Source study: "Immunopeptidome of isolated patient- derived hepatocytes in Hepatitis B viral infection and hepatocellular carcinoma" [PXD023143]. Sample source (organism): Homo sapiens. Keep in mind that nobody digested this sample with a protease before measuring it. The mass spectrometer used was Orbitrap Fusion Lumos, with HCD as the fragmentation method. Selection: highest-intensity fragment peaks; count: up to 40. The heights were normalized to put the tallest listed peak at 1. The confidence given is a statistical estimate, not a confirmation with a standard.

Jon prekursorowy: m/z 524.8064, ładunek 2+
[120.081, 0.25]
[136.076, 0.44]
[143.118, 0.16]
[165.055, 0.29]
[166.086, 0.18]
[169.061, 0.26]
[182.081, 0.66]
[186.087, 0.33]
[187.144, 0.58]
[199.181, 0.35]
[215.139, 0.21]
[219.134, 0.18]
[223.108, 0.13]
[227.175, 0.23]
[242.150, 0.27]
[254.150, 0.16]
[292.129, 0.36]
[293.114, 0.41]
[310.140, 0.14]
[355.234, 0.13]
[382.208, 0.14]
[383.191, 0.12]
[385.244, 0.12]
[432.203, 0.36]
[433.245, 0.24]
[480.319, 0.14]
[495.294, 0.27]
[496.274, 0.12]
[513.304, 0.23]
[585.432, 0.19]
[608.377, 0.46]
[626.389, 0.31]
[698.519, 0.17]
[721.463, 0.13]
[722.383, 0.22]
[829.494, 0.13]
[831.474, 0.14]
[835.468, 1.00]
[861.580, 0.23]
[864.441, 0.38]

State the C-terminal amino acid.
Tyrosine, symbol Y.

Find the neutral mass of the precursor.
1047.598 Da, found by subtracting 1.00728 from the m/z and multiplying the difference by 2.

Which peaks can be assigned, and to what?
[(182.081, "y1"), (310.140, "y2"), (227.175, "b2"), (355.234, "b3"), (513.304, "b5"), (626.389, "b6"), (292.129, "y2-H2O"), (293.114, "y2-NH3"), (495.294, "b5-H2O"), (496.274, "b5-NH3"), (608.377, "b6-H2O"), (721.463, "b7-H2O"), (199.181, "a2"), (385.244, "internal-GTIL"), (136.076, "Imm-Y")]

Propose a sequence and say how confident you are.
1. LLQGTILQY (99%)

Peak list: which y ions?
y1 and y2.

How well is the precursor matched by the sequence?
The deviation from the calculated m/z of 524.8055 is +1.7 ppm.

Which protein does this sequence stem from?
Cytoplasmic FMR1-interacting protein 1 (CYFIP1, Q7L576), residues 940 to 948 (shared; other genes: 1).

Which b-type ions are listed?
b2, b3, b5 and b6.